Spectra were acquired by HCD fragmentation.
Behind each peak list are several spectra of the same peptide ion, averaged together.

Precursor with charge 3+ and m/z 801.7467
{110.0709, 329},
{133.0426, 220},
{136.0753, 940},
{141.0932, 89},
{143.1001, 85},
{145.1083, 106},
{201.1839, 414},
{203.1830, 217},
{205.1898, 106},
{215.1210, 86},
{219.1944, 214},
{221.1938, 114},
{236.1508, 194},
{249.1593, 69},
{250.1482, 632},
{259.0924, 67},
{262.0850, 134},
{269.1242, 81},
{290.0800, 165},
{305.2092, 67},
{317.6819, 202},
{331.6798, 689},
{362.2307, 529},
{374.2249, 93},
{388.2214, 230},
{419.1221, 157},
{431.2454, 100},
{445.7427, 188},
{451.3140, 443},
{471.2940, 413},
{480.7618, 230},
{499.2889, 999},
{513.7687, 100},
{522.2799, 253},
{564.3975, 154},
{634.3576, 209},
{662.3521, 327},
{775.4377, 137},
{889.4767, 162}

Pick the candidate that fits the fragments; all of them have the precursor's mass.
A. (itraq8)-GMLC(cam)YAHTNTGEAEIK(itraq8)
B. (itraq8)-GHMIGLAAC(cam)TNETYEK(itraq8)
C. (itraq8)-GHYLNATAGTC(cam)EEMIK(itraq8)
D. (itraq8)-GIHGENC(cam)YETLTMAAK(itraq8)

Selected: C, (itraq8)-GHYLNATAGTC(cam)EEMIK(itraq8).

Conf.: high, 99%
Labelled peaks:
ion	m/z
imm(H)	110.0709
imm(C(cam))	133.0426
imm(Y)	136.0753
b2++	250.1482
internal-EE	259.0924
internal-TC(cam)	262.0850
internal-C(cam)E	290.0800
whole tag	305.2092
b3++	331.6798
b1+	362.2307
b4++	388.2214
internal-C(cam)EE	419.1221
y1+	451.3140
a2+	471.2940
b6++	480.7618
b2+	499.2889
b7-H2O++	522.2799
y2+	564.3975
a3+	634.3576
b3+	662.3521
b4+	775.4377
b5+	889.4767